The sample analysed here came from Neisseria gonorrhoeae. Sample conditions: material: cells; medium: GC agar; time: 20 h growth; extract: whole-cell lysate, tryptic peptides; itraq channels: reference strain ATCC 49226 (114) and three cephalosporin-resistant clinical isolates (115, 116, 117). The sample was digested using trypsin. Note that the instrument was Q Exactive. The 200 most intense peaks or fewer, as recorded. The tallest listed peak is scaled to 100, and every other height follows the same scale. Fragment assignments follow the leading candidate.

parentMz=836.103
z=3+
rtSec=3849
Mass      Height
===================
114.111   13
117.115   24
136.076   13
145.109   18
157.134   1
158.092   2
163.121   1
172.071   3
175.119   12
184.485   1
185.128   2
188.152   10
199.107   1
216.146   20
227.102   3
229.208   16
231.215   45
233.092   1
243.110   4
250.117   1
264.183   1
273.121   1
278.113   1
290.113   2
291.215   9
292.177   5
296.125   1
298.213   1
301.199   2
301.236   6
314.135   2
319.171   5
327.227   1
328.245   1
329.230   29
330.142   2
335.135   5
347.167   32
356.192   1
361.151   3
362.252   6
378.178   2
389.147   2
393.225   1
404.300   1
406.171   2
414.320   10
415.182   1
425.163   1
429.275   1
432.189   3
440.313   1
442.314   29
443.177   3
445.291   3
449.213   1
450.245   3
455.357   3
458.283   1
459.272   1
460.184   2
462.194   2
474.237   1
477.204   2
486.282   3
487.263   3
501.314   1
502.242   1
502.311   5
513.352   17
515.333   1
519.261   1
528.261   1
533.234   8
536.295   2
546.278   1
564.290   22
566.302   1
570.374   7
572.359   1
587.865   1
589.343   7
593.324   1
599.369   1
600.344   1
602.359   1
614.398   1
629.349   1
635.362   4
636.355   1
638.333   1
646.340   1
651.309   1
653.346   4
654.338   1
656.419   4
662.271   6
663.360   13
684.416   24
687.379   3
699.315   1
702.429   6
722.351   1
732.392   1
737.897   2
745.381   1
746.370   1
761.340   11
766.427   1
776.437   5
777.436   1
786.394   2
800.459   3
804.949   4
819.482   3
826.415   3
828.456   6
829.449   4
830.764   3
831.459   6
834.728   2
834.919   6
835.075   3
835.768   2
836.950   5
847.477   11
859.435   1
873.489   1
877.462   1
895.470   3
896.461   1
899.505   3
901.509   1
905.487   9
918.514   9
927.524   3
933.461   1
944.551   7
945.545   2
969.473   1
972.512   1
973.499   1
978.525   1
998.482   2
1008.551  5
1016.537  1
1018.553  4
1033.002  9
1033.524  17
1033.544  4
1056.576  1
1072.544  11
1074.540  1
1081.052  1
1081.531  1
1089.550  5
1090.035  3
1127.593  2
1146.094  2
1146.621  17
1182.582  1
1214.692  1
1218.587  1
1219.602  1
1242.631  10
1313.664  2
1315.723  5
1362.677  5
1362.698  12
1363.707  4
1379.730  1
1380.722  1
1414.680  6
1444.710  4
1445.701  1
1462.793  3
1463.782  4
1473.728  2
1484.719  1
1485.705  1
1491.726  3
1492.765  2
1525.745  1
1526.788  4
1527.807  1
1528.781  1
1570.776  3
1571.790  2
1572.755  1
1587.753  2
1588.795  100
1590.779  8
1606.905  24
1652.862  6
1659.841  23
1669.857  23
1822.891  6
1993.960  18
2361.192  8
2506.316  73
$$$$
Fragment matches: 175.119 y1 +R; 347.167 y3 +GD; 462.194 y4 +D; 533.234 y5 +A; 662.271 y6 +E; 761.340 y7 +V; 1033.544 y8 +K[iTRAQ4plex]; 1146.621 y9 +I; 638.333 y10^2+ +E; 1362.698 y11 +S; 746.370 y12^2+ +E; 1588.795 y13 +P; 1659.841 y14 +A; 1822.891 y15 +Y; 1993.960 y17 +GN; 1033.002 y18^2+ +A; 1089.550 y19^2+ +L; 1146.094 y20^2+ +L; 216.146 b1 +[iTRAQ4plex]-A; 329.230 b2 +L; 442.314 b3 +L; 513.352 b4 +A; 570.374 b5 +G; 684.416 b6 +N; 847.477 b7 +Y; 918.514 b8 +A; 873.489 b14^2+; 158.092 y1-NH3; 273.121 y2-NH3; 330.142 y3-NH3; 1473.728 y12-H2O; 1570.776 y13-H2O; 786.394 y13-NH3^2+; 1127.593 b10-NH3; 188.152 a1; 301.236 a2; 414.320 a3; 656.419 a6; 819.482 a7; 2506.316 precursor; 157.134 int LA-CO; 172.071 int GN; 185.128 int LA; 199.107 int PE-CO; 227.102 int PE; 243.110 int AGN; 250.117 int NY-CO; 278.113 int NY; 296.125 int PES-H2O; 298.213 int LLA; 314.135 int PES; 335.135 int GNY; 356.192 int LAGN; 406.171 int AGNY; 415.182 int VEAD; 443.177 int PESE; 501.314 int K[iTRAQ4plex]VE; 515.333 int EIK[iTRAQ4plex]; 602.359 int SEIK[iTRAQ4plex]; 614.398 int EIK[iTRAQ4plex]V; 828.456 int PESEIK[iTRAQ4plex]; 136.076 imm Y; 145.109 cleaved tag; 114.111 reporter; 117.115 reporter; 1363.707 y11 M+1; 1571.790 y13-H2O M+1
First choice: [iTRAQ4plex]-ALLAGNYAPESEIK[iTRAQ4plex]VEADGDR (confident)
Modified residues: an iTRAQ 4-plex tag on the N-terminus and an iTRAQ 4-plex tag on K14
Formula: C103[13C]6H176N28[15N]2O37
Calculated monoisotopic mass: 2505.2955 Da
Intensity explained: 58%
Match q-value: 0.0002
Source protein: Chaperone protein ClpB (clpB, A0AB74EGG2)
Position in protein: 835-855
Neutral mass: 2505.287 Da
Probably co-isolated: [iTRAQ4plex]-FTGNVLEISGM[Oxidation]AK[iTRAQ4plex] (2+), giving 291.215 y1; 362.252 y2; 393.225 b2; 450.245 b3; 564.290 b4; 663.360 b5; 766.427 y6; 776.437 b6; 895.470 y7; 905.487 b7; 1008.551 y8; 1379.730 y12